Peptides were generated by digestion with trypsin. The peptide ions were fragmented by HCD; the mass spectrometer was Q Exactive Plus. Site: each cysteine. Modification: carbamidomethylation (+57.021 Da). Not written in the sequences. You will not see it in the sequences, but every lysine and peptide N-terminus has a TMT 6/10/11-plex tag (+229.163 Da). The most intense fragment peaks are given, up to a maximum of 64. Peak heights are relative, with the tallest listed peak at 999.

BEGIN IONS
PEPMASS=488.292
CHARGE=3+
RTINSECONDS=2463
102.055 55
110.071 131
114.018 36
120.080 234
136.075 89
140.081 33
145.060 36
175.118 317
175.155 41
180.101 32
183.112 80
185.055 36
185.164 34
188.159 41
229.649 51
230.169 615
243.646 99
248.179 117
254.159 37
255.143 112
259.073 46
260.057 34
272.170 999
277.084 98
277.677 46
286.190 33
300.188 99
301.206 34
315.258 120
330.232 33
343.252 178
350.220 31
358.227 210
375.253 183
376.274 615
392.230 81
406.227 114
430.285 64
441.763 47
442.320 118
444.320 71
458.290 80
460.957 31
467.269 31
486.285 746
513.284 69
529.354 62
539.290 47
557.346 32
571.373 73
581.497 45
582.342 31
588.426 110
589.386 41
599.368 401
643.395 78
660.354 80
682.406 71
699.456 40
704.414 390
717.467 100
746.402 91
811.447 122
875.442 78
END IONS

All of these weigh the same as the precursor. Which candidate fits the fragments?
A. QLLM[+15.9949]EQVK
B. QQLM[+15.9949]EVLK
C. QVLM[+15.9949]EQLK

B
Number of matched b and y ions: 2 for A, 8 for B and 2 for C.

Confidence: 99%
Ion assignments: 376.274 -> y1, 588.426 -> y3, 717.467 -> y4, 358.227 -> b1, 486.285 -> b2, 599.368 -> b3, 746.402 -> b4, 875.442 -> b5, 699.456 -> y4-H2O, 582.342 -> b3-NH3, 682.406 -> b4-CH4SO, 811.447 -> b5-CH4SO, 330.232 -> a1, 458.290 -> a2, 571.373 -> a3, 102.055 -> immonium E, 230.169 -> whole tag